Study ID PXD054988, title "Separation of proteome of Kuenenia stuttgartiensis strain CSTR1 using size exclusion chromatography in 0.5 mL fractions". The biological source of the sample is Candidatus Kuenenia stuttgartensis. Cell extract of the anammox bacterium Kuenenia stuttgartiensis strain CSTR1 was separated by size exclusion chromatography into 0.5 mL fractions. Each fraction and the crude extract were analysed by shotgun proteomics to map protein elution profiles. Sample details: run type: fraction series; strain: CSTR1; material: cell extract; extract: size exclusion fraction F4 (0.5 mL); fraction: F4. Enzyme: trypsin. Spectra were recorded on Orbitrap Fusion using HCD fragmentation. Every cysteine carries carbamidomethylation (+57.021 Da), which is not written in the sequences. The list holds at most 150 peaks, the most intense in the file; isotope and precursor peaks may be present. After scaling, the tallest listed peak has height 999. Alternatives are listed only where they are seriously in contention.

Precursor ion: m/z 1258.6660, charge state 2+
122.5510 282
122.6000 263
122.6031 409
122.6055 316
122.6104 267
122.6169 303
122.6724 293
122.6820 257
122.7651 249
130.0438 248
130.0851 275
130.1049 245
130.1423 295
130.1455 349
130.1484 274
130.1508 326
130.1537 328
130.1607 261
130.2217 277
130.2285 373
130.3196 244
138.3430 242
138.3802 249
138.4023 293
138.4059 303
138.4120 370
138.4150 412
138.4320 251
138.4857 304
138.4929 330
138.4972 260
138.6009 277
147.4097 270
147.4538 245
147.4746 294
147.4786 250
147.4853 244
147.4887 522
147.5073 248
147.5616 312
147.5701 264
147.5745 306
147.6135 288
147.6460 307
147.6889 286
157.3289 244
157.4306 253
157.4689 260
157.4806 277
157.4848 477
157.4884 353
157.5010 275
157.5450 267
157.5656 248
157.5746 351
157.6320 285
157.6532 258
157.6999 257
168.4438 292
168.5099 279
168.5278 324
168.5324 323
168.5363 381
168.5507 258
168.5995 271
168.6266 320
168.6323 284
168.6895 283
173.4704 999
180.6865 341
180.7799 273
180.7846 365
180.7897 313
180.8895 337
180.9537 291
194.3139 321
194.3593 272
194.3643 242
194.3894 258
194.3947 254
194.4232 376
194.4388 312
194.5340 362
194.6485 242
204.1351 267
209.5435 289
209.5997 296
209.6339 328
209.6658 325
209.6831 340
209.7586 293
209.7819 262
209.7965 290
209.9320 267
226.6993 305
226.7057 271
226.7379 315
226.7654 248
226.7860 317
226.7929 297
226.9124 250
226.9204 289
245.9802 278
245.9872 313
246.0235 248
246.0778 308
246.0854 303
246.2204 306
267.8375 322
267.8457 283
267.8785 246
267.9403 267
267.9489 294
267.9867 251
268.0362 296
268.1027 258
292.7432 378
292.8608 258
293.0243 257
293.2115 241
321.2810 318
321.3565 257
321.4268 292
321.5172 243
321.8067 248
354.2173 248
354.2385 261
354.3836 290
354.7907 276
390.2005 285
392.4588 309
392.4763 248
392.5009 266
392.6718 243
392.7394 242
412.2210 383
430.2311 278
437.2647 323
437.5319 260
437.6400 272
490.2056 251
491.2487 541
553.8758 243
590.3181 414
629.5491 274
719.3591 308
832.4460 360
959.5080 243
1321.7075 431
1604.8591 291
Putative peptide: GSAITLGGPTGPSVTFQILEVTADGK
Posterior probability: 90%
Modifications: none
Molecular formula: C111H182N28O38
Calculated monoisotopic mass: 2515.3170 Da
Explained intensity: 9%
Backbone bonds with an ion: 9 of 25
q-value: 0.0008
Taxon: Kuenenia stuttgartiensis
Neutral mass: 2515.317 Da
Specificity: one end was not made by the enzyme
Annotation:
130.0851,y1-NH3
204.1351,y2
390.2005,y4
412.2210,b5-H2O
430.2311,b5
491.2487,y5
590.3181,y6
719.3591,y7
832.4460,y8
1321.7075,y12
1604.8591,y15